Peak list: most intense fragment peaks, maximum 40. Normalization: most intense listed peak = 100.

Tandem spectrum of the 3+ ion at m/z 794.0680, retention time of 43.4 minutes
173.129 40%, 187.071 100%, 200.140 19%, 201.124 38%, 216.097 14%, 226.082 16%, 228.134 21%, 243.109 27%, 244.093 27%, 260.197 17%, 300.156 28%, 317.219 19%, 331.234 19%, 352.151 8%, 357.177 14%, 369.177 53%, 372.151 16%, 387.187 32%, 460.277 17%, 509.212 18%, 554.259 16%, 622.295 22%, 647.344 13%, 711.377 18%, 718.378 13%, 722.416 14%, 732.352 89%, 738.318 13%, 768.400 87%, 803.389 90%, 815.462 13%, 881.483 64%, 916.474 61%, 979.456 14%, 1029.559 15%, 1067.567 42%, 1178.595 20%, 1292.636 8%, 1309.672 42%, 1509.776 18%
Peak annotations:
260.197 y(2)
331.234 y(3)
460.277 y(4)
711.377 y(6)
768.400 y(7)
881.483 y(8)
1067.567 y(9)
1309.672 y(11)
1509.776 y(13)
187.071 b(2)
300.156 b(3)
387.187 b(4)
1178.595 y(10)-NH3
1292.636 y(11)-NH3
369.177 b(4)-H2O
173.129 LS-CO internal
200.140 IN-CO internal
201.124 LS internal
216.097 QS internal
226.082 NE-H2O internal
228.134 IN internal
243.109 NQ internal
244.093 NE internal
357.177 INE internal
372.151 NEQ internal
Potential peptides:
1. GELSINEQSLNQWLGGH(+57.02)EAIK | leaning, 70%
2. another sequence or form | doubtful, 30%
Precursor neutral mass: 2379.182 Da

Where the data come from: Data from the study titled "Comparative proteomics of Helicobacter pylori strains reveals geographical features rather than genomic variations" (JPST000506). Sample conditions: organism: Helicobacter pylori. Enzymatic digestion was performed using trypsin.